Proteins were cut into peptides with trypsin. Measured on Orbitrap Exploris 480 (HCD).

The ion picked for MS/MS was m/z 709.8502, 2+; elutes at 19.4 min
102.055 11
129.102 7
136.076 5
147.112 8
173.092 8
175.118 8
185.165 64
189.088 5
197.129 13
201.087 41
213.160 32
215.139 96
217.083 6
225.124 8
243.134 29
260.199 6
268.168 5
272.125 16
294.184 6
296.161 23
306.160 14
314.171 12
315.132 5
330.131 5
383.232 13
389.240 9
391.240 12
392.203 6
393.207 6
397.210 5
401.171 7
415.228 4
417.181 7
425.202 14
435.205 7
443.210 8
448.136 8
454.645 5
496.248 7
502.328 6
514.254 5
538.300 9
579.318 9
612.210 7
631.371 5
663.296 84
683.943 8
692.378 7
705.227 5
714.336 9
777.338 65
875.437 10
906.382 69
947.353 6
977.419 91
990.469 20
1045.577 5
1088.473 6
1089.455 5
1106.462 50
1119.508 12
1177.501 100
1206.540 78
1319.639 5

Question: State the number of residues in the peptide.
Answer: Peptide length = 12 residues.

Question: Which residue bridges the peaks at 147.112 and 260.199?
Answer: Delta = 113.087; match: leucine or isoleucine (L/I) (residue mass 113.084).

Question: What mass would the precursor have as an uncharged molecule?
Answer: 1417.686 Da, where the mass equals 2 times (m/z − 1.00728).

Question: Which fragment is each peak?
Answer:
y1+: 147.112
y2+: 260.199
y3+: 389.240
y4+: 502.328
y5+: 631.371
y7+: 875.437
y8+: 990.469
y9+: 1119.508
y10+: 1206.540
y11+: 1319.639
b2+: 213.160
y1-H2O+: 129.102
a2+: 185.165
E immonium: 102.055

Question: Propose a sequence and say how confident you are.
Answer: VLSEDDEEIEIK (confidence 99%)